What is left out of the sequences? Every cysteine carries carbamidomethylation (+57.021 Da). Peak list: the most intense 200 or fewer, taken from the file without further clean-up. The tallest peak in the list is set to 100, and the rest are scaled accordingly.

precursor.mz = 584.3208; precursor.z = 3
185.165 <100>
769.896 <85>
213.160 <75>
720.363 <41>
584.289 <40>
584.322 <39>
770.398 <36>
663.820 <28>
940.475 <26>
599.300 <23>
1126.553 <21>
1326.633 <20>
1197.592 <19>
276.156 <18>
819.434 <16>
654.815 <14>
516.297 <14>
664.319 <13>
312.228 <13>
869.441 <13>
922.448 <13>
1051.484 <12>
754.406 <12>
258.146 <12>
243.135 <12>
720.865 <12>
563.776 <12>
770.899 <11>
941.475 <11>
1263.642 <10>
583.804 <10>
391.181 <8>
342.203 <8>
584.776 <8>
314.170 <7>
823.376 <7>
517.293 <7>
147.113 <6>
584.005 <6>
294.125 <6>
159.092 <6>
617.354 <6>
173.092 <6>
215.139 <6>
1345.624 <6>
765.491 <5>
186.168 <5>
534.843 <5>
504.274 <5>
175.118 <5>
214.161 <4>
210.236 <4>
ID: LVVLEAWADHLIDEK
Certainty: high
PTMs: none
Elemental formula: C81H127N19O24
Calculated monoisotopic mass: 1749.9301 Da
Bonds covered: 13 of 14
Residues the ladder does not order: none
Peak assignments: 147.11 is y1, 159.09 is Imm-W, 185.17 is a2, 186.17 is a2 M+1, 213.16 is b2, 214.16 is b2 M+1, 215.14 is LE-CO internal, 243.14 is LE internal, 258.15 is y2-H2O, 276.16 is y2, 312.23 is b3, 314.17 is LEA internal, 342.20 is VLE internal, 391.18 is y3, 563.78 is y9++, 584.32 is p+++, 599.30 is y10++, 617.35 is y5, 654.82 is y11-H2O++, 663.82 is y11++, 664.32 is y11++ M+1, 720.36 is y12++, 720.87 is y12++ M+1, 754.41 is y6, 769.90 is y13++, 770.40 is y13++ M+1, 770.90 is y13++ M+2, 819.43 is y14++, 869.44 is y7, 940.48 is y8, 941.48 is y8 M+1, 1126.55 is y9, 1197.59 is y10, 1326.63 is y11

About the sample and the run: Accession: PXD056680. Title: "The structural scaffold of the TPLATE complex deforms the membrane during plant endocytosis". The sample was sourced from Arabidopsis thaliana. The peptides result from digestion with trypsin.